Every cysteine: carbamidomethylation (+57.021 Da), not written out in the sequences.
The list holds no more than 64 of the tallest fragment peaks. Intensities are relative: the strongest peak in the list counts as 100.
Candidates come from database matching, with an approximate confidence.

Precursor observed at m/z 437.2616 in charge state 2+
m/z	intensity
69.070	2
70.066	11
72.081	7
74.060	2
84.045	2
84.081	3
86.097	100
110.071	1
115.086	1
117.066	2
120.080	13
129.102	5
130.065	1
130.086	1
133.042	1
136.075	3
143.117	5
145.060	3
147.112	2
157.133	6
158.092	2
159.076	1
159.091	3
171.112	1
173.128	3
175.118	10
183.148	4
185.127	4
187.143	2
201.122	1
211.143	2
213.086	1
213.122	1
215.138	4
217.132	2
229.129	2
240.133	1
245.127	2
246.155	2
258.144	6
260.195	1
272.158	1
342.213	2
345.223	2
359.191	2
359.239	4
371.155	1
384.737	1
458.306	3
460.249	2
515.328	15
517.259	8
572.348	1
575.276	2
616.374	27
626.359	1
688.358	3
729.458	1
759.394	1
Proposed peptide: SGITGVLAR
Confidence in the match: high, 99%
Modifications: none
Precursor mass error: +0.8 ppm
Matched intensity: 71%
Backbone bonds with an ion: 7 of 8
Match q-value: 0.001
From protein: phosphopyruvate hydratase (PHATRDRAFT_56468, B7GEF2)
Location: 48-56
Protein's organism: Phaeodactylum tricornutum
Observed mass: 872.509 Da
Peptide ends: one end was not made by the enzyme
Ions assigned: 175.118 = y1, 246.155 = y2, 359.239 = y3, 458.306 = y4, 515.328 = y5, 616.374 = y6, 729.458 = y7, 145.060 = b2, 258.144 = b3, 359.191 = b4, 158.092 = y1-NH3, 229.129 = y2-NH3, 342.213 = y3-NH3, 384.737 = y8-H2O²⁺, 240.133 = b3-H2O, 117.066 = a2, 143.117 = internal-GI-CO, 157.133 = internal-LA-CO, 159.076 = internal-TG, 171.112 = internal-GI, 185.127 = internal-LA, 187.143 = internal-IT-CO, 215.138 = internal-IT, 272.158 = internal-GIT, 72.081 = imm(V), 74.060 = imm(T), 86.097 = imm(L/I)

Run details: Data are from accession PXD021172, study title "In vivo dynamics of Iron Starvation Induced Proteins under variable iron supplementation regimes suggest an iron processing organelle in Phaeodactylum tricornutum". The sample comes from Phaeodactylum tricornutum. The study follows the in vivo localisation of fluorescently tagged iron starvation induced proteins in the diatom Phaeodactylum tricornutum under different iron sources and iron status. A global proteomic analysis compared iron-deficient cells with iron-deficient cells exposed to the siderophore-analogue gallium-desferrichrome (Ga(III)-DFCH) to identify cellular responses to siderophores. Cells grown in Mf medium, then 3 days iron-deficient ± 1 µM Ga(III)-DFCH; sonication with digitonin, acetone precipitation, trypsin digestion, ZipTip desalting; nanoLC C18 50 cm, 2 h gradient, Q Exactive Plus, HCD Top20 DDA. Sample details: material: cells. Digestion protease: trypsin. Instrument used: Q Exactive Plus.